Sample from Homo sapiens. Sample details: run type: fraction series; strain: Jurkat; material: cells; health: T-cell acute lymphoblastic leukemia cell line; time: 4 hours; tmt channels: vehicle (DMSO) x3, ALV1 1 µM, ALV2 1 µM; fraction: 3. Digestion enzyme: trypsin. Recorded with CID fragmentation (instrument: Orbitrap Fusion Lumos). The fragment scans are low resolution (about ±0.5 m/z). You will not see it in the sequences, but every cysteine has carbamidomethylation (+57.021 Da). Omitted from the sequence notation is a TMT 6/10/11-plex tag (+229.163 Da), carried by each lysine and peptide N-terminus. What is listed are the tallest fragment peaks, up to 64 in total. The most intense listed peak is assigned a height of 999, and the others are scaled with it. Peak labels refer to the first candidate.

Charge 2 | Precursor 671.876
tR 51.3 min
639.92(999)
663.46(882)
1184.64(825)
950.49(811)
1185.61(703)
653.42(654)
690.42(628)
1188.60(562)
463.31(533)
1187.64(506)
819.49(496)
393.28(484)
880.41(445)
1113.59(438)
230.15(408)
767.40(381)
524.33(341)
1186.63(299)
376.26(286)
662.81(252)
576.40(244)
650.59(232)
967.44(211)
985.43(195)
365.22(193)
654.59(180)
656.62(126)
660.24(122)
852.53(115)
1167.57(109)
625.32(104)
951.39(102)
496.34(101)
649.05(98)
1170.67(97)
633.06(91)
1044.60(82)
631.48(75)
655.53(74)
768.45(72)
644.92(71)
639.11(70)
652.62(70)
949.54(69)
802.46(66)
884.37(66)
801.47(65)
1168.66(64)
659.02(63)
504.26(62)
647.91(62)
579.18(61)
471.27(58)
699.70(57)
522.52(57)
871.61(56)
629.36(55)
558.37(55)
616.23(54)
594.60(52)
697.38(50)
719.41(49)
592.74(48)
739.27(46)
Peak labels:
y1	376.26
y2	463.31
y3	576.40
y4	690.42
y5	819.49
y6	950.49
b1	393.28
b2	524.33
b3	653.42
b4	767.40
b5	880.41
b6	967.44
y3-H2O	558.37
y5-H2O	801.47
y5-NH3	802.46
b6-H2O	949.54
a1	365.22
a2	496.34
a3	625.32
a4	739.27
precursor-H2O++	662.81
b3 isotope	654.59
b4 isotope	768.45
y6 isotope	951.39
Top hit: YMENLSK - 0.99
Chemical formula: C54[13C]8H101N11[15N]2O17S
Calculated monoisotopic mass: 1341.7368 Da
Explained intensity: 46%
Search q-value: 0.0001
Source protein: Peptide chain release factor 1, mitochondrial (MTRF1, O75570)
Position in protein: 78-84
Observed mass: 1341.737 Da
Residues the ladder does not order: none